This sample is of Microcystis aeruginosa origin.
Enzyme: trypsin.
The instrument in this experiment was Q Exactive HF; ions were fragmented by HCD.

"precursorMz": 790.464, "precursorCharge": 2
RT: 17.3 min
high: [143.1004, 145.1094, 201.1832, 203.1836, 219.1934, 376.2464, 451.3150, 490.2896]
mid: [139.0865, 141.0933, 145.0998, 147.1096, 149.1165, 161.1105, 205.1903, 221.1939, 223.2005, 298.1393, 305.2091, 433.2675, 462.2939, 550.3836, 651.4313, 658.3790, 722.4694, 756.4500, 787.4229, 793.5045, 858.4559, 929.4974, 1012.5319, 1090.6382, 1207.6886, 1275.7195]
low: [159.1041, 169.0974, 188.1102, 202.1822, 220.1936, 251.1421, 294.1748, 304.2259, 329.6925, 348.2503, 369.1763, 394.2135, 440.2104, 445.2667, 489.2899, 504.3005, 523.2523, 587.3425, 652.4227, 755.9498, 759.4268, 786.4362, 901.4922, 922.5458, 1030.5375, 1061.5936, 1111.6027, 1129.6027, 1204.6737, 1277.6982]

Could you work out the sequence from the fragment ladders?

The neutral mass of the precursor (m/z 790.464, 2+) is 1578.913 Da.

y ions, from the C-terminus, starting at water plus a proton (19.018):
y1 451.3150: +432.2972 = K(+304.21)
y2 550.3836: +99.0686 = V
y3 651.4313: +101.0477 = T
y4 722.4694: +71.0381 = A
y5 793.5045: +71.0351 = A
y6 922.5458: +129.0413 = E
y8 1090.6382: +168.0924 = a gap consistent with A + P
y9 1204.6737: +114.0355 = N
From the last y ion to the whole peptide (MH+): 375.25 = A with the terminal +304.21

Starting from a proton (1.007), the b series reads from the N-terminus:
b1 376.2464: +375.2391 = A with the terminal +304.21
b2 490.2896: +114.0432 = N
b3 587.3425: +97.0529 = P
b4 658.3790: +71.0365 = A
b5 787.4229: +129.0439 = E
b6 858.4559: +71.0330 = A
b7 929.4974: +71.0415 = A
b8 1030.5375: +101.0401 = T
b9 1129.6027: +99.0652 = V
Last b ion to whole peptide (MH+, less water): 432.31 = K(+304.21)

Match = (itraq8)-ANPAEAATVK(itraq8), mass (calc.) = 1578.919 Da.

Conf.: 0.99
Interpreted peaks: 490.29: b2, 376.25: b1, 451.32: y1, 305.21: cleaved tag, 787.42: b5, 1090.64: y8, 462.29: a2, 858.46: b6, 550.38: y2, 1012.53: b8-18, 651.43: y3, 929.50: b7, 793.50: y5, 658.38: b4, 298.14: int(PAE), 722.47: y4, 348.25: a1, 587.34: b3, 759.43: a5, 1204.67: y9, 369.18: int(PAEA), 1030.54: b8, 1111.60: b9-18, 169.10: int(PA), 922.55: y6, 1129.60: b9, 440.21: int(PAEAA)